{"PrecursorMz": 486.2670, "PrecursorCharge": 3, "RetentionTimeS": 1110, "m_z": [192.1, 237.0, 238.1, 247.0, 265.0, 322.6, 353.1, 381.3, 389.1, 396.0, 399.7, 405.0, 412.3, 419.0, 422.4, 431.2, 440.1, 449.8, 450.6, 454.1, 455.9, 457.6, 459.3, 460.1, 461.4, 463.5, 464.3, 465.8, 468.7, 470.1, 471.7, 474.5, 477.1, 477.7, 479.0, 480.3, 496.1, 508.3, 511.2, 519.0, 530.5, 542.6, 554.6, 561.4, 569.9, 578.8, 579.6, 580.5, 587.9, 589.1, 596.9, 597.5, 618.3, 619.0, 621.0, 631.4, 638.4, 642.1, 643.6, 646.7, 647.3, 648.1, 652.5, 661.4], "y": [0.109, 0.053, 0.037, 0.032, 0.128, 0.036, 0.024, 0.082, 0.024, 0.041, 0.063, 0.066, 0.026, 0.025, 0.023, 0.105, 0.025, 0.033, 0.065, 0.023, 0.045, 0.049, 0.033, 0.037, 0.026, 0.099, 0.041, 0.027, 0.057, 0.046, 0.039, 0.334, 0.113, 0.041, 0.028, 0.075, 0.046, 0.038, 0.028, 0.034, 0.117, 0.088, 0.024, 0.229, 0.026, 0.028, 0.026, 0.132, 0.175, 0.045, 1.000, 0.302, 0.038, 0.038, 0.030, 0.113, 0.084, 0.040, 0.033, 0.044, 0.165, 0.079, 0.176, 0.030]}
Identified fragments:
- 265.0: b2
- 431.2: y4
- 530.5: y5
- 561.4: y10(2+)
- 587.9: y11-H2O(2+)
- 596.9: y11(2+)
- 631.4: y6
- 638.4: y12-H2O(2+)
Putative peptide: YTATNKFTVVNAK
Confidence in the match: 0.99
Not ruled out: n/a
Formula: C66H105N17O20
Precursor mass error: +4.8 ppm
Backbone bonds with an ion: 5 of 12
Protein: Extracellular protein (lp_3077, F9USJ3)
Position in protein: 241-253
Organism: Lactiplantibacillus plantarum
Measured neutral mass: 1455.779 Da

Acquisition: This one is from Lactiplantibacillus plantarum WCFS1. Proteins were cut into peptides with trypsin. Mass spectrometer: LTQ Orbitrap. Fragmentation method: CID. Fragment tolerance: 0.5 m/z.